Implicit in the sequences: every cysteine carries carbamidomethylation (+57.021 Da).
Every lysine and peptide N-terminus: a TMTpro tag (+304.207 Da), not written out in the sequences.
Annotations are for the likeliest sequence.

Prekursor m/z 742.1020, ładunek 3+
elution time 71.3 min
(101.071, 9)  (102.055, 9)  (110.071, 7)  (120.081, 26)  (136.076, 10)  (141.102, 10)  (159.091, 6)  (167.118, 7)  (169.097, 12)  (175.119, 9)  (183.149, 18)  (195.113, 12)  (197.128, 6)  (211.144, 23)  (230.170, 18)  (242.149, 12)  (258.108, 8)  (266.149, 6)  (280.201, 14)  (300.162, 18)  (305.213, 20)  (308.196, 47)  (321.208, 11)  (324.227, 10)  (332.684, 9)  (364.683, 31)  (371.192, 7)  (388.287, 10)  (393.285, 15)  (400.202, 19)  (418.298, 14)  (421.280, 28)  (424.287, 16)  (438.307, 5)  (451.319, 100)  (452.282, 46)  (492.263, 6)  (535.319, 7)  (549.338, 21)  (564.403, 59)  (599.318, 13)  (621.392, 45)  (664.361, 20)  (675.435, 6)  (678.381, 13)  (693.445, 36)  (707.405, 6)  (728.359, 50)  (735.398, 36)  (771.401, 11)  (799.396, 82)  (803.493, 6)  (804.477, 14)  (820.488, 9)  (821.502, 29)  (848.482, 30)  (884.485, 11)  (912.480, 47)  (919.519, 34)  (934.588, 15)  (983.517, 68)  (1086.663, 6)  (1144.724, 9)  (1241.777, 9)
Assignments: 451.319: y1+, 564.403: y2+, 693.445: y3+, 821.502: y4+, 934.588: y5+, 1144.724: y7+, 1241.777: y8+, 621.392: y8++, 452.282: b1+, 599.318: b2+, 728.359: b3+, 799.396: b4+, 912.480: b5+, 983.517: b6+, 675.435: y3-H2O+, 803.493: y4-H2O+, 804.477: y4-NH3+, 535.319: b2-CH4SO+, 664.361: b3-CH4SO+, 735.398: b4-CH4SO+, 848.482: b5-CH4SO+, 919.519: b6-CH4SO+, 424.287: a1+, 771.401: a4+, 884.485: a5+, 141.102: int(AP-CO), 167.118: int(PP-CO), 169.097: int(AP), 183.149: int(PL-CO), 195.113: int(PP), 211.144: int(PL), 242.149: int(LQ), 258.108: int(QE), 266.149: int(APP), 308.196: int(PPL), 324.227: int(PLL), 371.192: int(LQE), 421.280: int(PPLL), 549.338: int(PPLLQ), 678.381: int(PPLLQE), 101.071: imm(Q), 102.055: imm(E), 120.081: imm(F), 305.213: intact tag
Top candidate: FM(ox)EAIAPPLLQELK
Match confidence: very high, 99%
Modified residues: oxidation on M2 | Matched intensity: 83% | Bonds covered: 12 of 13 | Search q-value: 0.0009 | Peptide ends: one end was not made by the enzyme | Order taken from the database: P8-L9

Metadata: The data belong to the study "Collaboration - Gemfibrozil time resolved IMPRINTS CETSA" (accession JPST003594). The sample material stems from Homo sapiens. The sample: strain: PC3; fraction: 18. The protein sample was treated with trypsin for digestion. Run on Q Exactive, fragmented with HCD.